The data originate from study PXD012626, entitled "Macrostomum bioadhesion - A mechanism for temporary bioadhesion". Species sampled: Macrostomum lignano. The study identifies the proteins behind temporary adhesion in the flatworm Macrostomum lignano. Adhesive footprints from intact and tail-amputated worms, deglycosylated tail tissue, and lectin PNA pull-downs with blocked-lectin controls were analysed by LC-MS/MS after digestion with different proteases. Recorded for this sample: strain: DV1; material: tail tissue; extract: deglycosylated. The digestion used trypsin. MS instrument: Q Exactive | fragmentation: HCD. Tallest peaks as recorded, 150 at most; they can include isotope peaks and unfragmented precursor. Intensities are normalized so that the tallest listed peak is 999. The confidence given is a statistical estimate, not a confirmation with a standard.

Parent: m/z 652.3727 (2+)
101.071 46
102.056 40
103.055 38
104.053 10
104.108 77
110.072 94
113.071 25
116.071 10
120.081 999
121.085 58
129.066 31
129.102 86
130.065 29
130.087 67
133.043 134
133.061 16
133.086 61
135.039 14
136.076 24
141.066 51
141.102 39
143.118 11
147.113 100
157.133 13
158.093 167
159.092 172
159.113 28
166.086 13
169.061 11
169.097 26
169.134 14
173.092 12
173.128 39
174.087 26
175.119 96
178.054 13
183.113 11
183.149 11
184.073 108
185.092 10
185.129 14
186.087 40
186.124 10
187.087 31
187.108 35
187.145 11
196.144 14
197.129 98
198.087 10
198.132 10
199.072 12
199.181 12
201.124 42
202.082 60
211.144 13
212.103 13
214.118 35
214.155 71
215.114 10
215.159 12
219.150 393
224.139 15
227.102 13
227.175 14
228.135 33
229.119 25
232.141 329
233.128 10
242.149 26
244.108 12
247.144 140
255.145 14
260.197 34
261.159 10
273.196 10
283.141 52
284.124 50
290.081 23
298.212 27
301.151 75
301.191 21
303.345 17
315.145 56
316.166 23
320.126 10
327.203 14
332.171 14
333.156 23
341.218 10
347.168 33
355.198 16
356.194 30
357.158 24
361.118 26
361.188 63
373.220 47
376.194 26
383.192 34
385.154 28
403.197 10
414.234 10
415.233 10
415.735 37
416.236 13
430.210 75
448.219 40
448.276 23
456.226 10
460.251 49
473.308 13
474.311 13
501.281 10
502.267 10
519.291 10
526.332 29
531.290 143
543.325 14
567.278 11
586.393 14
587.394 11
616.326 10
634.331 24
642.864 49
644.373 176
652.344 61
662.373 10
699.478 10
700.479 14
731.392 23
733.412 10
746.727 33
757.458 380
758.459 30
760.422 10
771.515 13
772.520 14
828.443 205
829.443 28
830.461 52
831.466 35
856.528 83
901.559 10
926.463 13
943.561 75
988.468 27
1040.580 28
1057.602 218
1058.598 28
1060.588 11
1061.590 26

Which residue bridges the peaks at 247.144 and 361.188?
The spacing of 114.044 matches asparagine (N), whose residue mass is 114.043.

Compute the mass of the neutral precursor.
First m/z − 1.00728, then × 2: 1302.731 Da.

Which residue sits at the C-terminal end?
Residue: arginine (R).

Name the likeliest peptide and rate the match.
FVNSVLLALDGR
Match probability: 0.99
Alternatives: none found

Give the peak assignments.
mz,ion
120.081,imm F
121.085,imm F iso1
157.133,internal LA-CO
158.093,y1-NH3
159.113,internal SV-CO
169.097,internal SV-H2O
174.087,internal NS-CO
175.119,y1
184.073,internal NS-H2O
185.129,internal LA
186.124,internal VN-CO
187.108,internal SV
199.181,internal LL-CO
201.124,internal LD-CO
202.082,internal NS
214.118,internal VN
215.114,y2-NH3
219.150,a2
227.175,internal LL
229.119,internal LD
232.141,y2
247.144,b2
283.141,internal VNS-H2O
298.212,internal LLA
301.151,internal VNS
347.168,y3
361.188,b3
414.234,internal NSVL
430.210,b4-H2O
448.219,b4
460.251,y4
531.290,y5
644.373,y6
757.458,y7
758.459,y7 iso1
856.528,y8
943.561,y9
1040.580,y10-NH3
1057.602,y10
1058.598,y10 iso1

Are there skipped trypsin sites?
None present.

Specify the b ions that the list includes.
b2, b3 and b4.

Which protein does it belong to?
Uncharacterized protein (BOX15_Mlig001184g1, A0A267FI67), residues 264 to 275; number of other genes with the same peptide: 4.

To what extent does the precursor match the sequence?
The error is +1.0 ppm, given a calculated m/z of 652.3721.